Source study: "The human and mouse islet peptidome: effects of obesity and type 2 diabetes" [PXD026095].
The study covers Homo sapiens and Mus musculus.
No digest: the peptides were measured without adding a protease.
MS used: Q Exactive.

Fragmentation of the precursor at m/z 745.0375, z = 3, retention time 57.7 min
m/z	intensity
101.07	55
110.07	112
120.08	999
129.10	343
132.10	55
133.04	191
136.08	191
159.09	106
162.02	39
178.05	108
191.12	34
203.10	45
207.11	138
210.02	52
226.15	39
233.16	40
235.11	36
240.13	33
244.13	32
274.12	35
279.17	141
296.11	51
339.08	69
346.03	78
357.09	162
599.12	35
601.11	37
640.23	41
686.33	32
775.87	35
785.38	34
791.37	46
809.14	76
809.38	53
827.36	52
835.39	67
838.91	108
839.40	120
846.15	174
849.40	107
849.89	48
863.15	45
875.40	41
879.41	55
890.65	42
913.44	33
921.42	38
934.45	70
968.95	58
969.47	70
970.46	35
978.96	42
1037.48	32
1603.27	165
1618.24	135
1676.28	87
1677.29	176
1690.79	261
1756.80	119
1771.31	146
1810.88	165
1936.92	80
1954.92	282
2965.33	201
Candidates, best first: {"KDVC(cam)KNYQEAKDAFLGSFL": "fairly high"}
PTMs: carbamidomethylation on C4; Monoisotopic mass: 2232.0885 Da; Error: +1.0 ppm; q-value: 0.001; Protein: Albumin (ALB, P02769); Measured neutral mass: 2232.091 Da
What each peak is: immonium Q = 101.07 | immonium F = 120.08 | y1 = 132.10 | immonium C(cam) = 133.04 | immonium Y = 136.08 | b2 = 244.13 | y2 = 279.17 | b13 2+ = 775.87 | b14 2+ = 849.40 | b16 2+ = 934.45 | b17-H2O 2+ = 968.95 | b15 = 1810.88 | b17-H2O = 1936.92 | b17 = 1954.92